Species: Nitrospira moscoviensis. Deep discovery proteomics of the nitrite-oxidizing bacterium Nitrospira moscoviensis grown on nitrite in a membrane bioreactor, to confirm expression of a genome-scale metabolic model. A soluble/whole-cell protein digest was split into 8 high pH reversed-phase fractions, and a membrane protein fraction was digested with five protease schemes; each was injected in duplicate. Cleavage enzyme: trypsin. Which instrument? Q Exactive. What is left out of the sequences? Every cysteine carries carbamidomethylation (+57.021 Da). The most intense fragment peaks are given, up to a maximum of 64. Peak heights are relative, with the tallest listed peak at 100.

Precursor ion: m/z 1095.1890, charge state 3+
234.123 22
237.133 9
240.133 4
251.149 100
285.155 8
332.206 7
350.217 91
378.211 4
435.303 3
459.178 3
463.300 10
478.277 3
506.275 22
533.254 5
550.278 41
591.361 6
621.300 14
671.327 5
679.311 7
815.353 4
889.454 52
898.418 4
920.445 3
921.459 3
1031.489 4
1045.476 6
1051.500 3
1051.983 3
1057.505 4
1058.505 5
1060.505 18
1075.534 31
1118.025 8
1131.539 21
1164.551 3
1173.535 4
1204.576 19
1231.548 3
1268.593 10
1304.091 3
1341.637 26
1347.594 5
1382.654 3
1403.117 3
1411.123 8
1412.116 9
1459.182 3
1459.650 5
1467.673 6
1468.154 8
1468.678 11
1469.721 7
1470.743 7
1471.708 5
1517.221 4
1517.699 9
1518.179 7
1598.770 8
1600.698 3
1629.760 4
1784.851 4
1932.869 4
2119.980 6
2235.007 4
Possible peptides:
  IHVIGASNEQN[Deamidated]GMFSVEKHEWPIEPFMR | 0.99
Elemental formula: C147H219N39O43S2 | Precursor mass error: -4.2 ppm | Share of listed intensity explained: 71% | Backbone bonds with an ion: 17 of 27 | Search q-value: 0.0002 | Source protein: Plastocyanin-like domain-containing protein (NITMOv2_3660, A0A0K2GHG0) | Residues: 1499-1526 | Precursor neutral mass: 3282.545 Da
Peaks accounted for: HV internal 237.133 | b2 251.149 | b3-H2O 332.206 | b3 350.217 | a4 435.303 | SNEQ internal 459.178 | b4 463.300 | y4-NH3 533.254 | y4 550.278 | b6 591.361 | y10++ 671.327 | y5 679.311 | y7 889.454 | b9 921.459 | b19-H2O++ 1031.489 | y17-H2O++ 1051.500 | y17-NH3++ 1051.983 | y8-H2O 1057.505 | y8-NH3 1058.505 | y17++ 1060.505 | y8 1075.534 | y18++ 1118.025 | b11 1164.551 | y19-NH3++ 1173.535 | y9 1204.576 | y10 1341.637 | y23++ 1382.654 | y24++ 1411.123 | y25-NH3++ 1459.182 | y25++ 1467.673 | y11 1469.721 | y26++ 1517.221 | y12 1598.770 | y14 1784.851 | y17 2119.980 | y18 2235.007